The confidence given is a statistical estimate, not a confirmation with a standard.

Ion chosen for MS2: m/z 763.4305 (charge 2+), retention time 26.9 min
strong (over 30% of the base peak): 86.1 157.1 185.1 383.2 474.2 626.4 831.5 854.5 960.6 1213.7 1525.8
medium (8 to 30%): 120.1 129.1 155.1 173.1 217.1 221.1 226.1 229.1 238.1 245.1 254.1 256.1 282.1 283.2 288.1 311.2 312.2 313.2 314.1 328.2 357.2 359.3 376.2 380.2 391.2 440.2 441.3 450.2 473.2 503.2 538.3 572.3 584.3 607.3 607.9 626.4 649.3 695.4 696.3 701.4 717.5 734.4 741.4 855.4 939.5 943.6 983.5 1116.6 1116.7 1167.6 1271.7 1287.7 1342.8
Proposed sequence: SPAGPGVEPFLDVIK
Estimated probability: 99%
Modifications: none | Chemical formula: C71H112N16O21 | Mass error: +18.1 ppm | Bonds covered: 10 of 14 | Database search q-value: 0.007 | From protein: Retinol dehydrogenase 14 (RDH14_1, A0A094ZVT5) | Order not fixed by the main ion series: S1-P2, G6-V7, V13-K15
Peak annotations:
m/z 86.1: L/I immonium
m/z 120.1: F immonium
m/z 129.1: y1-H2O
m/z 157.1: a2
m/z 185.1: b2
m/z 238.1: b3-H2O
m/z 256.1: b3
m/z 313.2: b4
m/z 359.3: y3
m/z 450.2: b6-NH3
m/z 474.2: y4
m/z 538.3: a7
m/z 607.3: y11^2
m/z 695.4: b8
m/z 717.5: y6-NH3
m/z 734.4: y6
m/z 831.5: y7
m/z 939.5: b10
m/z 943.6: y8-NH3
m/z 960.6: y8
m/z 1116.6: y10
m/z 1167.6: b12
m/z 1213.7: y11

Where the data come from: In terms of species, the sample is from Schistosoma haematobium. The sample: run type: fraction series; strain: Egyptian strain; extract: OFFGEL fraction, trypsin digest; fraction: 6. Digested with trypsin. Acquisition instrument: TripleTOF 5600. The fragment scans are low resolution (about ±0.5 m/z).